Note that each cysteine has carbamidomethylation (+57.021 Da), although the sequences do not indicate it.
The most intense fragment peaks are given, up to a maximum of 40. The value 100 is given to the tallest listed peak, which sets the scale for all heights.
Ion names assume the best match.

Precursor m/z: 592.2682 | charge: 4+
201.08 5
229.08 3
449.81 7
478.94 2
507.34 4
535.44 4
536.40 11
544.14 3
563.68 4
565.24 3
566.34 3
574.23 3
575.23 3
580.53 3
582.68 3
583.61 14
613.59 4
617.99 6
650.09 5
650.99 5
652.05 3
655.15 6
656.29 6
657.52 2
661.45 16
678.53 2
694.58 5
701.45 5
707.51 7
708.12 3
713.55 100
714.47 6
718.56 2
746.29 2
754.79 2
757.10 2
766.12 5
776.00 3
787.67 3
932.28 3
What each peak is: 229.08 is b2, 536.40 is y8^2, 617.99 is y9^2, 661.45 is y10^2, 713.55 is y17^3, 932.28 is b8
Suggested sequence: DLGDQCQDLSYPDHDRLYR
Conf.: 90%
Theoretical neutral mass: 2365.0393 Da | Share of listed intensity explained: 49% | Backbone bonds with an ion: 5 of 18 | Neutral mass: 2365.044 Da | Residues whose order the peaks leave open: D1-L2, G3-D8, P12-R19

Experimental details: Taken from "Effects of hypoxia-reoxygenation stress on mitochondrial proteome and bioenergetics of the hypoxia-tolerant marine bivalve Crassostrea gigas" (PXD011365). The sample was taken from Magallana gigas. Enzymatic digestion was performed using trypsin. Fragment tolerance: 0.5 m/z.